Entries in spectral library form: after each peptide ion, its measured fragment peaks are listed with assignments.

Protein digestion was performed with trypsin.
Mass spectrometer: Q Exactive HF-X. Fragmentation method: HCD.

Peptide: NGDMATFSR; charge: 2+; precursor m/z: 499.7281
<peak mz="102.057" i="129"/> <peak mz="104.055" i="253"/>[M immonium]
<peak mz="110.073" i="194"/> <peak mz="119.083" i="79"/>
<peak mz="120.082" i="305"/>[F immonium] <peak mz="127.052" i="114"/>
<peak mz="129.104" i="221"/> <peak mz="130.088" i="93"/>
<peak mz="136.077" i="98"/> <peak mz="143.083" i="52"/>
<peak mz="143.120" i="134"/> <peak mz="144.079" i="205"/>[a2]
<peak mz="147.115" i="151"/> <peak mz="155.047" i="131"/>[b2-NH3]
<peak mz="159.094" i="86"/> <peak mz="161.094" i="60"/>
<peak mz="170.062" i="140"/> <peak mz="171.079" i="81"/>
<peak mz="171.115" i="46"/> <peak mz="172.074" i="641"/>[b2]
<peak mz="173.131" i="77"/> <peak mz="175.121" i="282"/>[y1]
<peak mz="182.084" i="47"/> <peak mz="183.058" i="219"/>
<peak mz="189.090" i="47"/> <peak mz="199.183" i="597"/>
<peak mz="201.126" i="70"/> <peak mz="204.138" i="71"/>
<peak mz="212.106" i="54"/> <peak mz="215.143" i="46"/>
<peak mz="227.178" i="170"/> <peak mz="228.064" i="74"/>
<peak mz="230.116" i="110"/> <peak mz="231.116" i="151"/>
<peak mz="240.137" i="44"/> <peak mz="241.137" i="77"/>
<peak mz="243.139" i="49"/> <peak mz="245.126" i="72"/>[y2-NH3]
<peak mz="252.064" i="45"/> <peak mz="253.049" i="126"/>
<peak mz="256.097" i="47"/> <peak mz="258.148" i="46"/>
<peak mz="259.111" i="72"/> <peak mz="261.159" i="44"/>
<peak mz="262.153" i="125"/>[y2] <peak mz="268.148" i="106"/>
<peak mz="269.093" i="89"/>[b3-H2O] <peak mz="270.075" i="181"/>[b3-NH3]
<peak mz="277.123" i="57"/> <peak mz="287.102" i="553"/>[b3]
<peak mz="288.206" i="64"/> <peak mz="289.140" i="51"/>
<peak mz="295.143" i="46"/> <peak mz="296.144" i="53"/>
<peak mz="300.953" i="58"/> <peak mz="306.164" i="54"/>
<peak mz="323.139" i="47"/> <peak mz="325.118" i="57"/>
<peak mz="331.202" i="216"/> <peak mz="342.148" i="491"/>
<peak mz="370.144" i="140"/> <peak mz="382.177" i="153"/>
<peak mz="382.681" i="215"/> <peak mz="392.199" i="46"/>[y3-NH3]
<peak mz="407.708" i="119"/> <peak mz="409.225" i="287"/>[y3]
<peak mz="413.152" i="45"/> <peak mz="415.152" i="62"/>
<peak mz="417.157" i="48"/> <peak mz="436.894" i="65"/>
<peak mz="442.898" i="105"/> <peak mz="443.230" i="53"/>
<peak mz="447.227" i="53"/> <peak mz="448.712" i="46"/>
<peak mz="455.230" i="70"/> <peak mz="455.678" i="46"/>
<peak mz="468.216" i="46"/> <peak mz="472.259" i="380"/>
<peak mz="482.211" i="68"/> <peak mz="494.235" i="72"/>
<peak mz="510.273" i="831"/>[y4] <peak mz="559.320" i="86"/>
<peak mz="563.299" i="101"/>[y5-H2O] <peak mz="573.307" i="224"/>
<peak mz="581.312" i="999"/>[y5] <peak mz="594.297" i="98"/>
<peak mz="607.312" i="44"/> <peak mz="672.376" i="63"/>
<peak mz="694.355" i="84"/> <peak mz="702.390" i="99"/>
<peak mz="712.354" i="787"/>[y6] <peak mz="769.395" i="75"/>
<peak mz="773.424" i="478"/> <peak mz="808.367" i="58"/>
<peak mz="809.381" i="100"/> <peak mz="814.406" i="143"/>
<peak mz="815.435" i="60"/> <peak mz="827.381" i="394"/>[y7]
<peak mz="884.402" i="250"/>[y8] <peak mz="894.389" i="474"/>
P(correct): 99%

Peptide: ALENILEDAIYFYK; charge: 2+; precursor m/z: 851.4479
<peak mz="117.796" i="74"/> <peak mz="133.088" i="375"/>
<peak mz="136.077" i="121"/>[Y immonium] <peak mz="137.027" i="75"/>
<peak mz="147.115" i="203"/>[y1] <peak mz="157.135" i="725"/>[a2]
<peak mz="177.114" i="156"/> <peak mz="185.131" i="676"/>[b2]
<peak mz="200.142" i="139"/>[internal NI-CO] <peak mz="226.085" i="167"/>[internal EN-H2O]
<peak mz="227.072" i="87"/> <peak mz="228.136" i="146"/>[internal NI]
<peak mz="244.096" i="255"/>[internal EN] <peak mz="258.672" i="75"/>
<peak mz="276.774" i="90"/> <peak mz="300.944" i="867"/>
<peak mz="310.180" i="261"/>[y2] <peak mz="314.173" i="202"/>[b3]
<peak mz="357.182" i="262"/>[internal LEN] <peak mz="383.197" i="126"/>
<peak mz="411.195" i="158"/>[b4-NH3] <peak mz="418.288" i="204"/>
<peak mz="428.219" i="417"/>[b4] <peak mz="429.205" i="90"/>[internal LEDA]
<peak mz="457.250" i="364"/>[y3] <peak mz="496.280" i="226"/>
<peak mz="513.309" i="212"/>[a5] <peak mz="524.278" i="251"/>[b5-NH3]
<peak mz="536.158" i="81"/> <peak mz="541.303" i="345"/>[b5]
<peak mz="569.317" i="74"/> <peak mz="620.318" i="524"/>[y4]
<peak mz="733.394" i="105"/>[y5] <peak mz="804.436" i="223"/>[y6]
<peak mz="919.462" i="292"/>[y7] <peak mz="1030.475" i="103"/>
<peak mz="1048.512" i="583"/>[y8] <peak mz="1161.599" i="999"/>[y9]
<peak mz="1262.640" i="103"/> <peak mz="1274.656" i="129"/>
<peak mz="1275.658" i="134"/> <peak mz="1388.711" i="187"/>[y11]
P(correct): 99%